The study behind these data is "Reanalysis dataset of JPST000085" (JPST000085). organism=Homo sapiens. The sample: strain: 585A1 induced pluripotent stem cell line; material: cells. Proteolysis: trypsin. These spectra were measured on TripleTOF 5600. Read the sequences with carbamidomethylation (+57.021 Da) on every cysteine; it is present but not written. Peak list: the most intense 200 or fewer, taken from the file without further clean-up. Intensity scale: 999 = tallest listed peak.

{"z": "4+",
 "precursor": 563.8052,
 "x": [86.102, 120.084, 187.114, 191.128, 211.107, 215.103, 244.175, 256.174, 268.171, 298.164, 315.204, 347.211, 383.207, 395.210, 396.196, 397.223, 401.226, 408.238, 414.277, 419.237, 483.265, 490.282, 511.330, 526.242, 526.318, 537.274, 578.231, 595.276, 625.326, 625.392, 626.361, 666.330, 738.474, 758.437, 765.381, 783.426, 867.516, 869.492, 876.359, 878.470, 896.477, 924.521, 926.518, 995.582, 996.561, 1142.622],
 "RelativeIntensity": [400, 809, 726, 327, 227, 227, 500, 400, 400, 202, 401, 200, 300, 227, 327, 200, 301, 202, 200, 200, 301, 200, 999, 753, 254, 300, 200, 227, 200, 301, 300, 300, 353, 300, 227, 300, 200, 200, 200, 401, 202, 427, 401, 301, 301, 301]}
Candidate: DVPVAEEVSALFAGELNPVAPK 0.90
Modified residues: none | Chemical formula: C102H162N24O33 | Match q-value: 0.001 | From protein: AP-3 complex subunit delta-1 (AP3D1, O14617) | Residues: 589-610 | Order not fixed by the main ion series: D1-V2, P3-L11, F12-A13, G14-N17, A20-K22
Peaks accounted for: 120.08 = imm F, 215.10 = b2, 315.20 = y3, 414.28 = y4, 511.33 = y5, 924.52 = y9, 1142.62 = y11